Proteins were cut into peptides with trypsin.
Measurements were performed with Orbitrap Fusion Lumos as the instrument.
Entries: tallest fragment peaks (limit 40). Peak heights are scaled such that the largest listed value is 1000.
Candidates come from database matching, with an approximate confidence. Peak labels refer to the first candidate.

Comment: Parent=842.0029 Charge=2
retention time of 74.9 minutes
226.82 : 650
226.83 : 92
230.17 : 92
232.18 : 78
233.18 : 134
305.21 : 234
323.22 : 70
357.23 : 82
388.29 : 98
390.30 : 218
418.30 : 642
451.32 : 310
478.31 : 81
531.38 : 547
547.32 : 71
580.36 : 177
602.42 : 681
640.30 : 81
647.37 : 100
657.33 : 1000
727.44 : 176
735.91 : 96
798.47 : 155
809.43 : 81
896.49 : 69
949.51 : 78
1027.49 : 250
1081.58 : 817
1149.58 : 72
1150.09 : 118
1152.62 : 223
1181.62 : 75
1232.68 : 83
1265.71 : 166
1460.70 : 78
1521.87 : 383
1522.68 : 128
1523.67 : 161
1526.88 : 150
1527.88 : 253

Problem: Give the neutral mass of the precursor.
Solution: First m/z − 1.00728, then × 2: 1681.991 Da.

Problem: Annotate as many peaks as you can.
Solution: 305.21 -> cleaved tag, 390.30 -> a1+, 418.30 -> b1+, 451.32 -> y1+, 531.38 -> b2+, 580.36 -> y2+, 602.42 -> b3+, 727.44 -> y3+, 798.47 -> y4+, 1081.58 -> y7+, 1152.62 -> y8+, 1232.68 -> b9+, 1265.71 -> y9+

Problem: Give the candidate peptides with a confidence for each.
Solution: [+304.2071]-ILAPGEAFEK[+304.2071], 99%

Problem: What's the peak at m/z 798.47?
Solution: m/z: 798.47 | Ion: y4+ | Description: the last 4 residues (AFEK), charge 1+

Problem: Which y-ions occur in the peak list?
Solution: y1, y2, y3, y4, y7, y8 and y9.